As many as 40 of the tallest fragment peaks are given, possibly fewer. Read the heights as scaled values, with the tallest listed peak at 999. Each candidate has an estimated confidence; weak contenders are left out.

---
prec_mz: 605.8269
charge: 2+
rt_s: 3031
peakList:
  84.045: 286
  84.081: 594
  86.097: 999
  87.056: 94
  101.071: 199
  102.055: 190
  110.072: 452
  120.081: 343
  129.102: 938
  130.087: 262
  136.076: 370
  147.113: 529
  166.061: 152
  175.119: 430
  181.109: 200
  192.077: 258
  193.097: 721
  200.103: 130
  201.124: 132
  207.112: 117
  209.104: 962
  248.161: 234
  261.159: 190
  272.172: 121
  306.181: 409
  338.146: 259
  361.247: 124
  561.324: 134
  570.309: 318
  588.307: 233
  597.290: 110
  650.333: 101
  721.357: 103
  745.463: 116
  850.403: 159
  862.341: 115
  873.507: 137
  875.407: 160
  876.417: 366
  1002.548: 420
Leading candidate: AHEQALAELTK 0.99
PTMs: none | Monoisotopic mass: 1209.6354 Da | Intensity explained: 64% | Backbone bonds with an ion: 8 of 10 | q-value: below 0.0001 | Protein's organism: Homo sapiens | Precursor neutral mass: 1209.639 Da | Order not fixed by the main ion series: Q4-L6
What each peak is: 84.045 imm(E-H2O), 84.081 imm(K-NH3), 86.097 imm(L/I), 101.071 imm(Q), 102.055 imm(E), 110.072 imm(H), 129.102 y1-H2O, 130.087 y1-NH3, 147.113 y1, 181.109 a2, 200.103 internal-QA, 209.104 b2, 248.161 y2, 338.146 b3, 361.247 y3, 561.324 y5, 570.309 y10++, 650.333 b6, 721.357 b7, 850.403 b8, 873.507 y8, 1002.548 y9

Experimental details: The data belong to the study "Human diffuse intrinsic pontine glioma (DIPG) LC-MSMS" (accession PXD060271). Source organism: Homo sapiens. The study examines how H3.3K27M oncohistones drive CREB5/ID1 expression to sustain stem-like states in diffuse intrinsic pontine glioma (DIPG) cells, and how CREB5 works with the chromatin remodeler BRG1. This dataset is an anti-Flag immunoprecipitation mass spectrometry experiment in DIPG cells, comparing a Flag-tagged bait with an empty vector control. Proteolysis was carried out with trypsin. These are HCD spectra acquired on Q Exactive HF.